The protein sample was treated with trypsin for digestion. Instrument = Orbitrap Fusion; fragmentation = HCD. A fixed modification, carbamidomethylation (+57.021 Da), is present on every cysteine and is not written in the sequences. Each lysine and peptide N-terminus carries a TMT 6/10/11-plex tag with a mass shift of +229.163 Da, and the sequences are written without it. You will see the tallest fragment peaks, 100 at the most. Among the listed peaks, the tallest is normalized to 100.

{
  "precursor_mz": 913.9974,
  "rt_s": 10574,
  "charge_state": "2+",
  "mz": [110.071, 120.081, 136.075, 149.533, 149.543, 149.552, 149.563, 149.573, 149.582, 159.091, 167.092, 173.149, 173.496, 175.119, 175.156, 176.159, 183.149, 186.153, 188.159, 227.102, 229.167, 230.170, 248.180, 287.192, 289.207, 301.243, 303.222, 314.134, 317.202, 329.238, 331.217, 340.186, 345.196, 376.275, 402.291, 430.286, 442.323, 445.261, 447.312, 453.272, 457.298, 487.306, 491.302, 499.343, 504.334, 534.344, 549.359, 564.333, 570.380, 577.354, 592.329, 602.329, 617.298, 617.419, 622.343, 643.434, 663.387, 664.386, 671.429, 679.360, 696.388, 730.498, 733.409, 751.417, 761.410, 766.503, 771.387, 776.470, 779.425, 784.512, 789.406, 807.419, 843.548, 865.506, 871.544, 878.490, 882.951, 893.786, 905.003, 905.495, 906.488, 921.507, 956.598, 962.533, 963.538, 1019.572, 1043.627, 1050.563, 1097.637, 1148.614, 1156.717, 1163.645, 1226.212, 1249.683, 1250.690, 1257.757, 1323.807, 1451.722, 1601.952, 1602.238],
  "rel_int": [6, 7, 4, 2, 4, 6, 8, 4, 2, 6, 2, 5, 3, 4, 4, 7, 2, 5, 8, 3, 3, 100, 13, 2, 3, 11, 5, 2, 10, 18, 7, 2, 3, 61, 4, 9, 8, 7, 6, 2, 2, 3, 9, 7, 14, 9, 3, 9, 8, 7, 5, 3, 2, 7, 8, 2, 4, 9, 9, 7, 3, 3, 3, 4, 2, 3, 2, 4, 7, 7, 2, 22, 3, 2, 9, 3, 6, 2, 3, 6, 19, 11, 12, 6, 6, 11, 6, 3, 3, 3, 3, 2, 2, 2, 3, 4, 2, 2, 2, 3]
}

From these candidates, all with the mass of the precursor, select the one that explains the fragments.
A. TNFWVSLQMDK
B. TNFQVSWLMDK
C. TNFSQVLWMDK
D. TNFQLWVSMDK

Best fit: C
b and y ions matched in the spectrum: 7 for A, 9 for B, 12 for C and 7 for D.

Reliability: firm
Matched peaks: y1 376.275 | y2 491.302 | y3 622.343 | y5 921.507 | b1 331.217 | b2 445.261 | b3 592.329 | b4 679.360 | b5 807.419 | b6 906.488 | b7 1019.572 | b10 1451.722 | b5-18 789.406 | a1 303.222 | a3 564.333 | a5 779.425 | a6 878.490 | immonium F 120.081 | immonium W 159.091 | cleaved tag 230.170
Probable second peptide in the scan: VLGATLSPELIQK, 2+, precursor 914.07. Ions: b2 442.323 | b3 499.343 | y2 504.334 | b4 570.380 | y3 617.419 | b5 671.429 | y4 730.498 | b6 784.512 | b7 871.544 | y6 956.598 | y7 1043.627 | b9 1097.637 | y8 1156.717 | y9 1257.757 | b11 1323.807